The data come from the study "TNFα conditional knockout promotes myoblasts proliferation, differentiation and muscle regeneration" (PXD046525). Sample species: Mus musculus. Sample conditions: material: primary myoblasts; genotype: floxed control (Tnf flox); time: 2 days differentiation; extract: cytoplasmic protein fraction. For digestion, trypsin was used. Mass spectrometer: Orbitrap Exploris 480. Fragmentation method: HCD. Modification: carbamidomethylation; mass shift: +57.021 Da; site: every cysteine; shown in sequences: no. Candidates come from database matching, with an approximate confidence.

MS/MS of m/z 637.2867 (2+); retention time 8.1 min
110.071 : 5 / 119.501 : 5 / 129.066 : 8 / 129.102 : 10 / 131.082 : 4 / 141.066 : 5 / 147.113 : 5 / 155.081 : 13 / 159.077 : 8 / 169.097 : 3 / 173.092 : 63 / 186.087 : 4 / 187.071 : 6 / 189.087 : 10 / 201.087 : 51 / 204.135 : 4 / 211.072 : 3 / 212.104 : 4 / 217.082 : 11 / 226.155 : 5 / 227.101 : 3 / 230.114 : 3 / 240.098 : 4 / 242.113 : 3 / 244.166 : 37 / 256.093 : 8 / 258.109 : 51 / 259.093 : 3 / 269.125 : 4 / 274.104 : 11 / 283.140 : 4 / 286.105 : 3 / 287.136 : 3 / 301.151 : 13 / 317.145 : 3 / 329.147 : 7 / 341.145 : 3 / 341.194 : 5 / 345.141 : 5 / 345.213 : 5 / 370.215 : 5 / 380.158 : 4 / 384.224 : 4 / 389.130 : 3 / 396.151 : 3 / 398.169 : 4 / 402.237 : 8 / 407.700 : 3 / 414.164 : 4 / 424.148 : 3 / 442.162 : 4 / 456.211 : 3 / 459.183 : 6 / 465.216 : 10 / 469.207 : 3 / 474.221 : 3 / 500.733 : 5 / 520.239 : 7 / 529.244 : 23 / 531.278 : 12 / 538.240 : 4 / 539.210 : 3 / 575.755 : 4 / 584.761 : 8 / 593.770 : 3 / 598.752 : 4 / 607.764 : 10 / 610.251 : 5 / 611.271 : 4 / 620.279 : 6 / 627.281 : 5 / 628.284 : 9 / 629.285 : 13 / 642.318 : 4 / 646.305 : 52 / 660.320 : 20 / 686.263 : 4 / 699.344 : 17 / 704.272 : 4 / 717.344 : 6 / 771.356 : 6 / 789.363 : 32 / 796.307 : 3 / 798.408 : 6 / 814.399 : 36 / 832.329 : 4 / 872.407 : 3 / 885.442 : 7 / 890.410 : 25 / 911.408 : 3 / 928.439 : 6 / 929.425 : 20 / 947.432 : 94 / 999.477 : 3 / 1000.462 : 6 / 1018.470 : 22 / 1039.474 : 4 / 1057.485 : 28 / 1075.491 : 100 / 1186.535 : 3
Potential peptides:
1) SEGDSVGDSVHGK	99%
Mods: none
Chemical formula: C50H80N16O23
Error: +0.5 ppm
Matched intensity: 18%
Cleavages seen: 10 of 12
Protein match: Protein RER1 (Rer1, Q9CQU3)
Taxon: Mus musculus
Precursor neutral mass: 1272.559 Da
Marked peaks: 1057.485 y11; 529.244 y11++; 699.344 y7; 217.082 b2; 274.104 b3; 129.102 y1-H2O; 189.087 a2; 628.284 p-H2O++; 584.761 y12-H2O++; 256.093 b3-H2O; 885.442 y9; 520.239 y11-H2O++; 1000.462 y10; 798.408 y8; 341.194 y3; 147.113 y1; 110.071 imm(H); 500.733 y10++; 642.318 y6; 1039.474 y11-H2O; 204.135 y2; 1186.535 y12; 593.770 y12++; 389.130 b4